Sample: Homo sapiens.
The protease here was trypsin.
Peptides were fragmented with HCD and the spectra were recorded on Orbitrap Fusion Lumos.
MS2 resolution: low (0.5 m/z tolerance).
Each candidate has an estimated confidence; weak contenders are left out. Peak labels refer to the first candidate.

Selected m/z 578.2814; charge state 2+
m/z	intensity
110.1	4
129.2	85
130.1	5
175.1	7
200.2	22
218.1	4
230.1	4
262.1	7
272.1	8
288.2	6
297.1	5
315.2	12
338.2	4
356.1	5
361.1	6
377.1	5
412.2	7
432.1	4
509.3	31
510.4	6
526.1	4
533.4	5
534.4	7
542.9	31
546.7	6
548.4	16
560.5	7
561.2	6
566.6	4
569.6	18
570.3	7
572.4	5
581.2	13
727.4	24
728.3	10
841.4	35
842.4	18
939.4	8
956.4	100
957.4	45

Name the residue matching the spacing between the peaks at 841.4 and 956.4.
The step is 115.0; aspartate (D) has residue mass 115.0 and matches it.

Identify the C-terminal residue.
Arginine, R.

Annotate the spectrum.
y1 +R 175.1, y2 +Y 338.2, y4 +GN 509.3, y6 +FA 727.4, y7 +N 841.4, y8 +D 956.4, y9^2 +K 542.9, b2 +AK 200.2, b3 +D 315.2, y8-17 939.4, b3-18 297.1, b4-17 412.2, a5 548.4, precursor-18^2 569.6, y4 isotope 510.4, y6 isotope 728.3, y7 isotope 842.4, y8 isotope 957.4

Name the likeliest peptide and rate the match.
AKDNFAGNYR (almost certain)